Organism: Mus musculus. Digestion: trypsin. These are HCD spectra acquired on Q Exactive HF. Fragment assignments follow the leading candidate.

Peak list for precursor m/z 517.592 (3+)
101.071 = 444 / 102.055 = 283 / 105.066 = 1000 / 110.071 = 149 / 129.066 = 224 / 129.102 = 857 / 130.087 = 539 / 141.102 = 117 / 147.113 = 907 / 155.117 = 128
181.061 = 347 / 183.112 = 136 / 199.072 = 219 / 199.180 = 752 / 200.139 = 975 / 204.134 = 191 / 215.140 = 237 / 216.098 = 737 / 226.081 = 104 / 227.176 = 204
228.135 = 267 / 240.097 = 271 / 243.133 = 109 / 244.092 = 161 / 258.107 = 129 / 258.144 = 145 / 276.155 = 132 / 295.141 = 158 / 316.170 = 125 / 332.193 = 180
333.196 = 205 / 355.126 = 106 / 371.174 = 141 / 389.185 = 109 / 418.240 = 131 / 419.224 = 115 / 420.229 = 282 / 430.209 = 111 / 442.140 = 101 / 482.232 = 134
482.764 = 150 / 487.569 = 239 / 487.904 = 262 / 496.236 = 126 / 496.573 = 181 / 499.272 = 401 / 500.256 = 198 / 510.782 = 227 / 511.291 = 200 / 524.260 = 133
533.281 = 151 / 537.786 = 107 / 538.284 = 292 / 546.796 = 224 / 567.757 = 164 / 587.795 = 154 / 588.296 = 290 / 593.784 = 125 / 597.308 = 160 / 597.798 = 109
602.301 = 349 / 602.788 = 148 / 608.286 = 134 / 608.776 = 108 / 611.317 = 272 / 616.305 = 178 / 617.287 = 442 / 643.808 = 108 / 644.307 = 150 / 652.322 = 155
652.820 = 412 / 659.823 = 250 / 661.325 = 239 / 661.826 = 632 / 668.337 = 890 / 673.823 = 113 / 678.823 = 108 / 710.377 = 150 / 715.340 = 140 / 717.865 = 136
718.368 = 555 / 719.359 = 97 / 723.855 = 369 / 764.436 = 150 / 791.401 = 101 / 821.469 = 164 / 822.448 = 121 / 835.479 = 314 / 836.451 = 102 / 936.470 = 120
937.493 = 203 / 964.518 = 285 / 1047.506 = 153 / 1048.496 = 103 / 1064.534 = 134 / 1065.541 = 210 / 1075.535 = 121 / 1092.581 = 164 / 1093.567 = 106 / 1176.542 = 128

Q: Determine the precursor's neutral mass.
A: M = (m/z − 1.00728) × 3 = 1549.754 Da.

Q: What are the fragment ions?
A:
101.071 Q immonium
102.055 E immonium
129.102 y1-H2O
130.087 y1-NH3
147.113 y1
199.072 b2-NH3
216.098 b2
418.240 y7++
482.764 y8++
537.786 y9-H2O++
538.284 y9-NH3++
546.796 y9++
611.317 y10++
659.823 y11-NH3++
668.337 y11++
723.855 y12-NH3++
764.436 y6
835.479 y7
964.518 y8
1092.581 y9

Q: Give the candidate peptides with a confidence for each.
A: SQNEQEAFRSNLK
Confidence in the match: confident

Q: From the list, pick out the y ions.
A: y1, y6, y7, y8, y9, y10 and y11.

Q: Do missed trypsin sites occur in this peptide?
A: 1, on the C-terminal side of R9.